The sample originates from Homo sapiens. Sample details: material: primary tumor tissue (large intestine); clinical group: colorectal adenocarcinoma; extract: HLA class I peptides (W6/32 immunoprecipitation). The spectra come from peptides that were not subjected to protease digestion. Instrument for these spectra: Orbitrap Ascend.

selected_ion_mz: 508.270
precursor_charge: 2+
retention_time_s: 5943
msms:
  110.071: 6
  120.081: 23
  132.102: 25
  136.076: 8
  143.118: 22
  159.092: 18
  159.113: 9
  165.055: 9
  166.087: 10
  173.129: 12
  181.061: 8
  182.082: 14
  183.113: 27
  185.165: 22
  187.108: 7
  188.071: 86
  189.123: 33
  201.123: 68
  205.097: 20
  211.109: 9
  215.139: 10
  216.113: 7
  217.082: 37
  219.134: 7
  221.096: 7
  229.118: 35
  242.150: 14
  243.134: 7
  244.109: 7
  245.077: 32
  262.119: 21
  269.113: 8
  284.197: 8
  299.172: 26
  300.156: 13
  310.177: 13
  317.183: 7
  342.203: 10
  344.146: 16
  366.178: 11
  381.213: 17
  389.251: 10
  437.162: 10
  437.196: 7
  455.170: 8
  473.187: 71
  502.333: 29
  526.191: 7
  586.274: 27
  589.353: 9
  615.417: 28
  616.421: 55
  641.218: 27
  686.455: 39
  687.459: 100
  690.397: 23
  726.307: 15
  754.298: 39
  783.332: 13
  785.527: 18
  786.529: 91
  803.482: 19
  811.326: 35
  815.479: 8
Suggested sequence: DEVEIIQGL - 99%
Modifications: none
Formula: C44H74N10O17
Calculated monoisotopic mass: 1014.5233 Da
Bond coverage: 7 of 8
Protein: Collagen alpha-1(VI) chain (COL6A1, P12109)
Protein's organism: Homo sapiens
Neutral mass: 1014.525 Da
Residues the ladder does not order: D1-E2
Interpreted peaks:
m/z 132.10: y1
m/z 189.12: y2
m/z 217.08: a2
m/z 245.08: b2
m/z 299.17: y3-18
m/z 300.16: y3-17
m/z 317.18: y3
m/z 344.15: b3
m/z 473.19: b4
m/z 586.27: b5
Likely interfering peptide: EVVALLRTL (2+), giving b2 229.12, y3 389.25, y4 502.33, y5 615.42, y6 686.46, y7 785.53